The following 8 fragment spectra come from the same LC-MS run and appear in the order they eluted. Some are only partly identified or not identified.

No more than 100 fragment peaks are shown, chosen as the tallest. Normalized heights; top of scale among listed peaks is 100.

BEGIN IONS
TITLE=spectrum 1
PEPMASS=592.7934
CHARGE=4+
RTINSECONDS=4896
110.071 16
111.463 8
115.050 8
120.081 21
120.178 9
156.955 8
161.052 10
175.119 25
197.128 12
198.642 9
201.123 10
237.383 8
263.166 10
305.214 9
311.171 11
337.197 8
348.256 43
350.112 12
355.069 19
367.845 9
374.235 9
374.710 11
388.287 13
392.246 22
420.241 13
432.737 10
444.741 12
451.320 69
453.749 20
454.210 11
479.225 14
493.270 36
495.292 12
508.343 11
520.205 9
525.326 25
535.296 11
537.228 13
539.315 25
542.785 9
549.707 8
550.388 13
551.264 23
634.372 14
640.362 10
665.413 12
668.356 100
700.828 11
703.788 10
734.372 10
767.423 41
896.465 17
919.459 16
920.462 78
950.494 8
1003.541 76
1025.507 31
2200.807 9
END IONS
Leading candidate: [TMTpro]-SFEVEEIEPPNST[Phospho]PPRR - 60%; or [TMTpro]-SFEVEEIEPPNS[Phospho]TPPRR - 35%
From protein: Septin-9 (Septin9, Q9QZR6); Precursor neutral mass: 2367.144 Da
Peak annotations (top candidate): 668.356 = b3 | 1003.541 = y9-H3PO4 | 767.423 = b4 | 1025.507 = b6 | 175.119 = y1 | 525.326 = y4 | 539.315 = b2 | 551.264 = y9++ | 392.246 = b1 | 120.081 = F immonium | 453.749 = y8-H3PO4++ | 896.465 = b5 | 454.210 = y7++ | 263.166 = y4++ | 640.362 = a3 | 305.214 = tag ion | 367.845 = y9+++

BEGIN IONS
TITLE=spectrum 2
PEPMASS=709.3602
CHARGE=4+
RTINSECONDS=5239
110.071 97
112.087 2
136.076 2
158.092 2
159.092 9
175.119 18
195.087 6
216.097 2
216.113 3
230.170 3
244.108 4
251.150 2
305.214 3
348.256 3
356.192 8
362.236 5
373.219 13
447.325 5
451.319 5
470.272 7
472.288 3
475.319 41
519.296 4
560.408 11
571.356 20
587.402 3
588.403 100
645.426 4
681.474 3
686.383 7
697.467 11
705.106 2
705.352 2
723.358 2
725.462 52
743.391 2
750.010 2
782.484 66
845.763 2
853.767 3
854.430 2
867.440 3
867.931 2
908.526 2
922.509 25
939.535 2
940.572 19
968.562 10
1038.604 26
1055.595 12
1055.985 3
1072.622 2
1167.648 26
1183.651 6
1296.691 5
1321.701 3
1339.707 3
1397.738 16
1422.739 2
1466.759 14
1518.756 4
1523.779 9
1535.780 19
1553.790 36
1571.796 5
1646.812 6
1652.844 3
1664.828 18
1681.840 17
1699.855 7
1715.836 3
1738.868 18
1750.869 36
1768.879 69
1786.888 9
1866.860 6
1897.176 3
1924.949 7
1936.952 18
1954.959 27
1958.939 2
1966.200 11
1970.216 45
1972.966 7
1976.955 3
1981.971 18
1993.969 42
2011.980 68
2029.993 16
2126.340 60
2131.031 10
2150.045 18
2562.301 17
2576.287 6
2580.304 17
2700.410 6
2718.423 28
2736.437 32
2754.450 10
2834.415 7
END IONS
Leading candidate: [TMTpro]-GLLHGWSQSS[Phospho]TEEVPRDVVPTR - 65%; or [TMTpro]-GLLHGWSQS[Phospho]STEEVPRDVVPTR - 20%; or [TMTpro]-GLLHGWS[Phospho]QSSTEEVPRDVVPTR - 5%
From protein: Sorbin and SH3 domain-containing protein 2 (Sorbs2, O35413); Precursor neutral mass: 2833.412 Da
Peak annotations (top candidate): 588.403 = b3 | 110.071 = H immonium | 1768.879 = y16-H3PO4 | 2011.980 = y18-H3PO4 | 782.484 = b5 | 725.462 = b4 | 475.319 = b2 | 1553.790 = y14-H3PO4 | 1954.959 = y17-H3PO4 | 1038.604 = y9 | 1167.648 = y10 | 922.509 = y8-NH3 | 571.356 = y5 | 940.572 = a6 | 175.119 = y1 | 1681.840 = y15-H3PO4 | 1397.738 = y12 | 1466.759 = y13-H3PO4 | 373.219 = y3 | 1055.595 = b7 | 560.408 = a3 | 697.467 = a4 | 968.562 = b6 | 2131.031 = b16-H2O | 159.092 = W immonium | 356.192 = y3-NH3 | 470.272 = y8++ | 686.383 = y6 | 2834.415 = precursor | 1183.651 = b8 | 195.087 = int HG | 1866.860 = y16 | 362.236 = b1 | 447.325 = a2 | 1296.691 = y11 | 519.296 = b7-H2O++ | 244.108 = int GW | 305.214 = tag ion | 216.113 = int GW-CO | 1339.707 = b10-H3PO4 | 472.288 = y4 | 216.097 = int SQ | 112.087 = R-NH3 immonium | 158.092 = y1-NH3 | 705.352 = precursor-NH3++++ isotope | 939.535 = y8 | 705.106 = precursor-NH3++++ | 251.150 = int LH

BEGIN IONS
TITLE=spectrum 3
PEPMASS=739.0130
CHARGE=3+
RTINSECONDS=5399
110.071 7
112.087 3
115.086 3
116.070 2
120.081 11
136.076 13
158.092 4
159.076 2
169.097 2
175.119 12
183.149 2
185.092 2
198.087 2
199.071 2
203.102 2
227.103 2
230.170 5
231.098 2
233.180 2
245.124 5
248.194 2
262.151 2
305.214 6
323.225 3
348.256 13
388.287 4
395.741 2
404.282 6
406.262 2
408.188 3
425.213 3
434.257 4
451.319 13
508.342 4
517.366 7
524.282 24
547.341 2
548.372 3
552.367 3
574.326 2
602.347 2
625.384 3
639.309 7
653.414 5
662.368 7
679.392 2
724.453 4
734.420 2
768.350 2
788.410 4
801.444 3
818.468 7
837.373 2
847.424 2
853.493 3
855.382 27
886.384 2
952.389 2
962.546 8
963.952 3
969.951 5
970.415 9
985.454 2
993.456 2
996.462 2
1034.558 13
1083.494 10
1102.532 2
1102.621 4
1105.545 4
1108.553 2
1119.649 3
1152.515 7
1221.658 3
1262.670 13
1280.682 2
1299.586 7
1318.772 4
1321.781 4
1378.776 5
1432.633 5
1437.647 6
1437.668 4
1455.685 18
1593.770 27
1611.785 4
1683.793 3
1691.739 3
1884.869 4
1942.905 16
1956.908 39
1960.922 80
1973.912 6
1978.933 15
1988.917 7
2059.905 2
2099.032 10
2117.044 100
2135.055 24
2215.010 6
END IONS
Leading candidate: [TMTpro]-ELDRFS[Phospho]LDSEDVYSR - 99%
Calculated monoisotopic mass: 2214.0166 Da; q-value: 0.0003; Precursor neutral mass: 2214.017 Da; Order not fixed by the main ion series: F5-S6
Peak annotations: 855.382 = y7 | 1593.770 = b11-H3PO4 | 524.282 = y4 | 1455.685 = y12-H3PO4 | 136.076 = Y immonium | 1262.670 = b8-H3PO4 | 1034.558 = b6-H3PO4 | 175.119 = y1 | 120.081 = F immonium | 1083.494 = y9 | 970.415 = y8 | 1299.586 = y11-H3PO4 | 818.468 = b4 | 1152.515 = y10-H3PO4 | 639.309 = y5 | 662.368 = b3 | 2215.010 = precursor | 305.214 = tag ion | 245.124 = y2-NH3 | 434.257 = b1 | 158.092 = y1-NH3 | 425.213 = y3 | 112.087 = R-NH3 immonium | 408.188 = y3-NH3 | 1683.793 = y14-H3PO4 | 801.444 = b4-NH3 | 1691.739 = b11 | 262.151 = y2 | 837.373 = y7-H2O | 574.326 = b7-H3PO4++ | 547.341 = b2 | 768.350 = y6 | 406.262 = a1

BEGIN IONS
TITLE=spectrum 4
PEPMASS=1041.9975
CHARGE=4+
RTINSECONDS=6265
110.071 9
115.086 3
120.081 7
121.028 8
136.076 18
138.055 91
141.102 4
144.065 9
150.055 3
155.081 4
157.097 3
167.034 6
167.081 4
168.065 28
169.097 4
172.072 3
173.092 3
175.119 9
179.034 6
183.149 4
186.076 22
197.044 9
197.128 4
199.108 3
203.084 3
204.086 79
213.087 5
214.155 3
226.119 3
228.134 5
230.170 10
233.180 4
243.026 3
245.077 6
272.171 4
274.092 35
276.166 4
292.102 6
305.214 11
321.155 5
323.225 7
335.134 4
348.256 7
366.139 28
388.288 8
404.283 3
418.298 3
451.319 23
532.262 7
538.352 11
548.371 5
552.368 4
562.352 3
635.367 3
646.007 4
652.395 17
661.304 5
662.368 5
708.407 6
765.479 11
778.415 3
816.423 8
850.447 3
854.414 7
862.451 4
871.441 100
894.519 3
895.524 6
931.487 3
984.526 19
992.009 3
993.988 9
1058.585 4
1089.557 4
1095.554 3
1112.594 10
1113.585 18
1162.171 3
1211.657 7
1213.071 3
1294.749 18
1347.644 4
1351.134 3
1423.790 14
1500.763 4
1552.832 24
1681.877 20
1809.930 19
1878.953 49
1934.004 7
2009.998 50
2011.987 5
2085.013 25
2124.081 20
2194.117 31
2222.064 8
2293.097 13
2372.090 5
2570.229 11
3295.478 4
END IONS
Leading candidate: [TMTpro]-LEDAEK[TMTpro]EEEQS[Phospho]MLAMEDEGTVQLPLEGHYR - 75%; or [TMTpro]-LEDAEK[TMTpro]EEEQSMLAMEDEGT[Phospho]VQLPLEGHYR - 20%
From protein: Sodium-driven chloride bicarbonate exchanger (Slc4a10, Q80ZA5); Precursor neutral mass: 4163.961 Da
Peak annotations (top candidate): 871.441 = y7 | 2009.998 = b12-H3PO4 | 1878.953 = b11-H3PO4 | 2194.117 = b14-H3PO4 | 1552.832 = b8 | 1681.877 = b9 | 984.526 = y8 | 1809.930 = b10 | 136.076 = Y immonium | 1294.749 = b6 | 1423.790 = b7 | 305.214 = tag ion | 1112.594 = y9 | 110.071 = H immonium | 175.119 = y1 | 532.262 = y4 | 1211.657 = y10 | 854.414 = y7-NH3 | 661.304 = y5 | 662.368 = b3 | 321.155 = y2-NH3 | 862.451 = b5 | 418.298 = b1 | 1095.554 = y9-NH3

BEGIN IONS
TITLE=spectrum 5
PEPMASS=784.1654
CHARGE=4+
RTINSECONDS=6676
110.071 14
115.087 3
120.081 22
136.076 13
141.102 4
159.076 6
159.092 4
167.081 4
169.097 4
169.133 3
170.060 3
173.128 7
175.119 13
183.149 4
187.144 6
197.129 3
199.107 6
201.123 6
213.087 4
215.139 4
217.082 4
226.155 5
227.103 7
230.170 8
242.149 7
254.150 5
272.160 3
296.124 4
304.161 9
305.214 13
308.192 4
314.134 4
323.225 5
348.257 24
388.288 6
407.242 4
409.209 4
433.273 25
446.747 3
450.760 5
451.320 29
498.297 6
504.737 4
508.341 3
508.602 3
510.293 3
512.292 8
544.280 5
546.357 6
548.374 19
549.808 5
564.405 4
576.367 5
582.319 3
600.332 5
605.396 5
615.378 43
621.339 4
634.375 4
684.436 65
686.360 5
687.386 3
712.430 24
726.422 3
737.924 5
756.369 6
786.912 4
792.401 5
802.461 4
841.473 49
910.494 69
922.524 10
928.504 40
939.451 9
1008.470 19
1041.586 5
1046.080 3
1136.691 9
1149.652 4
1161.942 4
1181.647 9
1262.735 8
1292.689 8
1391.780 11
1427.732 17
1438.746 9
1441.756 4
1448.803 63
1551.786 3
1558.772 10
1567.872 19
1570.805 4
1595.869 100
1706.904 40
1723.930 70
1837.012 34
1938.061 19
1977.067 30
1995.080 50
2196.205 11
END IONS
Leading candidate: [TMTpro]-QLS[Phospho]PESLGTLQFGELNLGK[TMTpro]EER - 99%
Calculated monoisotopic mass: 3132.6353 Da; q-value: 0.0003; Precursor neutral mass: 3132.632 Da; Order not fixed by the main ion series: S3-E5, S6-L7, N16-L17, G18-E20
Peak annotations: 1595.869 = y11 | 1723.930 = y12 | 910.494 = y13-NH3++ | 1448.803 = y10 | 1995.080 = y15 | 841.473 = b5-H3PO4 | 615.378 = b3-H3PO4 | 1706.904 = y12-NH3 | 928.504 = b6-H3PO4 | 1837.012 = y13 | 1977.067 = y15-H2O | 433.273 = b1 | 712.430 = b4-H3PO4 | 120.081 = F immonium | 1008.470 = b6-H2O | 1938.061 = y14 | 305.214 = tag ion | 175.119 = y1 | 1391.780 = y9 | 922.524 = y5 | 304.161 = y2 | 939.451 = b5 | 1262.735 = y8 | 173.128 = int SL-CO | 227.103 = int PE | 242.149 = int LQ | 199.107 = int PE-CO | 546.357 = b2 | 159.076 = int GT | 201.123 = int SL | 187.144 = int TL-CO | 792.401 = b4-H2O | 1041.586 = b7-H3PO4 | 254.150 = int LGT-H2O | 215.139 = int TL | 296.124 = int PES-H2O | 314.134 = int PES | 217.082 = int ES | 1149.652 = y7 | 197.129 = int TL-H2O | 687.386 = y9-H2O++ | 1046.080 = y16-NH3++ | 272.160 = int LGT

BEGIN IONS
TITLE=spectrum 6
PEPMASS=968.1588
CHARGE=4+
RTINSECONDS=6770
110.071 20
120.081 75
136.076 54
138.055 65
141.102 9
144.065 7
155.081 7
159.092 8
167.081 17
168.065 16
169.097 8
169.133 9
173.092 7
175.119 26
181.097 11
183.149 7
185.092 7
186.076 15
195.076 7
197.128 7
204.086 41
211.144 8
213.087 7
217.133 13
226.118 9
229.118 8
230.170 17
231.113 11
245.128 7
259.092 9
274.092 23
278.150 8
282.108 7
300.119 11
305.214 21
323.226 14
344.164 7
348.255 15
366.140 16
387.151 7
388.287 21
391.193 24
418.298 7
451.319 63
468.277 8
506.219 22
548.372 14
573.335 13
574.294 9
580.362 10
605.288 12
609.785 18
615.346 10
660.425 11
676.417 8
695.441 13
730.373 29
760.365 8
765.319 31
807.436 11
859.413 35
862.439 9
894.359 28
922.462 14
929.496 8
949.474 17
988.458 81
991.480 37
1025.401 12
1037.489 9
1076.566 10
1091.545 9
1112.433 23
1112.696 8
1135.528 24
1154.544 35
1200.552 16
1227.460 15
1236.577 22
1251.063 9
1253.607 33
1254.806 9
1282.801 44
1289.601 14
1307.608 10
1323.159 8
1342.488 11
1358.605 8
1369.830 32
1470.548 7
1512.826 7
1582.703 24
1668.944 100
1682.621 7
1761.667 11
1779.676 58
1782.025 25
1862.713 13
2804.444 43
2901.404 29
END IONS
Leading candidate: [TMTpro]-YFDEEFTAQM[Oxidation]ITIT[Phospho]PPDQDDSMEC[Carbamidomethyl]VDSER - 90%; or [TMTpro]-YFDEEFTAQM[Oxidation]IT[Phospho]ITPPDQDDSMEC[Carbamidomethyl]VDSER - 10%
Calculated monoisotopic mass: 3868.6004 Da; From protein: RAC-alpha serine/threonine-protein kinase (Akt1, P47196); Precursor neutral mass: 3868.606 Da; Order not fixed by the main ion series: Q9-M10, I11-T14, P16-D17, S27-E28
Peak annotations (top candidate): 988.458 = b5 | 120.081 = F immonium | 1779.676 = y15 | 136.076 = Y immonium | 859.413 = b4 | 765.319 = y6 | 730.373 = b3 | 894.359 = y7 | 175.119 = y1 | 391.193 = y3 | 1582.703 = b10 | 1135.528 = b6 | 1112.433 = y9 | 506.219 = y4 | 1236.577 = b7 | 305.214 = tag ion | 1227.460 = y10 | 1289.601 = b8-H2O | 1862.713 = y16-H3PO4 | 605.288 = y5 | 1025.401 = y8 | 1761.667 = y15-H2O | 1342.488 = y11 | 1307.608 = b8 | 615.346 = b2 | 468.277 = b1 | 1682.621 = y14 | 1470.548 = y12

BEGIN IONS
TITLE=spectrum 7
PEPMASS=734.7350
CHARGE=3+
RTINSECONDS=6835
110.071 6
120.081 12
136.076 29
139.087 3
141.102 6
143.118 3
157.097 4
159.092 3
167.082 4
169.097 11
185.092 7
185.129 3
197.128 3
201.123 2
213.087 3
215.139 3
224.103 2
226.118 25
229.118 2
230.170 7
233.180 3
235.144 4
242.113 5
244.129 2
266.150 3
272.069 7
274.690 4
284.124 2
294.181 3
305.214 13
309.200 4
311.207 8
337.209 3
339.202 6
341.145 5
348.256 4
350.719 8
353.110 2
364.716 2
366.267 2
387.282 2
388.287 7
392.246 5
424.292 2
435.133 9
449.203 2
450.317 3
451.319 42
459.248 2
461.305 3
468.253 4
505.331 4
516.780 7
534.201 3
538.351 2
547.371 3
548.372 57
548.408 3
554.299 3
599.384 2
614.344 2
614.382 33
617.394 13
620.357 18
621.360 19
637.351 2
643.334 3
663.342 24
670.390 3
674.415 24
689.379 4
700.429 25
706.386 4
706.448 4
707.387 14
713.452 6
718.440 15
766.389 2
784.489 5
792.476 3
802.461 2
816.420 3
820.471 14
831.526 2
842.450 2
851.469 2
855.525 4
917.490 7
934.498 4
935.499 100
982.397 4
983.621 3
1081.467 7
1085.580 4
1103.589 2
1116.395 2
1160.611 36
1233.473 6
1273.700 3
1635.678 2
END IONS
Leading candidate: [TMTpro]-SLDSLDPAGLLTS[Phospho]PK[TMTpro] - 99%
Calculated monoisotopic mass: 2201.1842 Da; From protein: Disks large-associated protein 1 (Dlgap1, P97836); Precursor neutral mass: 2201.183 Da; Order not fixed by the main ion series: P7-A8, T12-S13
Peak annotations: 935.499 = b6 | 548.372 = y2 | 451.319 = y1 | 1160.611 = b9 | 226.118 = int PAG | 620.357 = b3 | 718.440 = y4-H3PO4 | 820.471 = b5 | 707.387 = b4 | 305.214 = tag ion | 617.394 = y3-H3PO4 | 169.097 = int PA | 917.490 = b6-H2O | 185.092 = int DP-CO | 339.202 = int PAGL | 141.102 = int PA-CO | 341.145 = int DPAG | 392.246 = b1 | 689.379 = b4-H2O | 505.331 = b2 | 309.200 = y3-H3PO4++ | 1085.580 = b8-H2O | 274.690 = y2++ | 213.087 = int DP | 792.476 = a5 | 1273.700 = b10 | 197.128 = int LT-H2O | 816.420 = y4 | 215.139 = int LT | 802.461 = b5-H2O | 1103.589 = b8 | 201.123 = int SL | 284.124 = int DPA | 831.526 = y5-H3PO4 | 229.118 = int LD

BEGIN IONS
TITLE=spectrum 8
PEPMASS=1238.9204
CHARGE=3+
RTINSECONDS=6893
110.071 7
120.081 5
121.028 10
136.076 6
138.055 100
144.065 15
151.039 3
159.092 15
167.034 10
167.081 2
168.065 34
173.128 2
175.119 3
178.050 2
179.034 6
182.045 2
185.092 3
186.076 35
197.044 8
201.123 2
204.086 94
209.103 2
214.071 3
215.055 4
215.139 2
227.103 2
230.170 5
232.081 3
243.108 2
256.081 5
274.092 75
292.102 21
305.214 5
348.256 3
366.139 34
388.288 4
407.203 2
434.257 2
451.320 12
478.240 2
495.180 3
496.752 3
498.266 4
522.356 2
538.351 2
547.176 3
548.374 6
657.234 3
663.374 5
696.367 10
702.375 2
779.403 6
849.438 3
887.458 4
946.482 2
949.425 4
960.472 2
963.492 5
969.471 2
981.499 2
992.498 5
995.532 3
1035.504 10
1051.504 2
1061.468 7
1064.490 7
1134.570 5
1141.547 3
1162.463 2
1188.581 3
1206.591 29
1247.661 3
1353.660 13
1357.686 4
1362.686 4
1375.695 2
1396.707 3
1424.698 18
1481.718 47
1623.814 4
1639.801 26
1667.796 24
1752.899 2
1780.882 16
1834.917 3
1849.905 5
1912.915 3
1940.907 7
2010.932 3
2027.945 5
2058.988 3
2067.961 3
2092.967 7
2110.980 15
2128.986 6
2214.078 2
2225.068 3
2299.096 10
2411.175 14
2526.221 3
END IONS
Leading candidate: [TMTpro]-RSDAEEVDFAGWLC[Carbamidomethyl]STIGLNQPST[Phospho]PTHAASI - 85%; or [TMTpro]-RSDAEEVDFAGWLC[Carbamidomethyl]STIGLNQPS[Phospho]TPTHAASI - 15%
Calculated monoisotopic mass: 3713.7357 Da; From protein: Dual specificity mitogen-activated protein kinase kinase 1 (Map2k1, Q01986); Precursor neutral mass: 3713.739 Da; Order not fixed by the main ion series: R1-D3, A4-E6, V7-D8, I17-G18, L19-N20, P22-T24, P25-T26, H27-I31
Peak annotations (top candidate): 1481.718 = b11 | 1206.591 = b8 | 1639.801 = a12 | 1667.796 = b12 | 1424.698 = b10 | 1780.882 = b13 | 2110.980 = b16-H2O | 159.092 = W immonium | 2411.175 = y23-H3PO4 | 1353.660 = b9 | 2299.096 = b18 | 696.367 = y7 | 1940.907 = b14 | 1061.468 = y10 | 110.071 = H immonium | 2128.986 = b16 | 779.403 = y8-H3PO4 | 2027.945 = b15 | 963.492 = y10-H3PO4 | 120.081 = F immonium | 663.374 = b3 | 992.498 = b6 | 305.214 = tag ion | 498.266 = y5 | 496.752 = b6++ | 1188.581 = b8-H2O | 1141.547 = b18-NH3++ | 1912.915 = a14 | 2526.221 = b20 | 1396.707 = a10 | 2010.932 = b15-NH3 | 1375.695 = y14-H3PO4 | 478.240 = int PTHAA | 201.123 = y2-H2O | 407.203 = int PTHA

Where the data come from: The biological material was derived from Rattus norvegicus. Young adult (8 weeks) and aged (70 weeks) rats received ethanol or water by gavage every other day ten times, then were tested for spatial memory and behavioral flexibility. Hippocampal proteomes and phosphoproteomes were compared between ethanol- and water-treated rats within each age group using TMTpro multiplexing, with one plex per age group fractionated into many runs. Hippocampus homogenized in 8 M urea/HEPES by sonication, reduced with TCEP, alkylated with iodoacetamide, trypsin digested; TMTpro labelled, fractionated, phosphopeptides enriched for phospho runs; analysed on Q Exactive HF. Recorded for this sample: material: hippocampus; time: aged (70 weeks old at start); extract: phosphopeptide enrichment; tmt mix: ethanol gavage and water gavage rats; fraction: 5. enzyme=trypsin. The mass spectrometer was Q Exactive HF.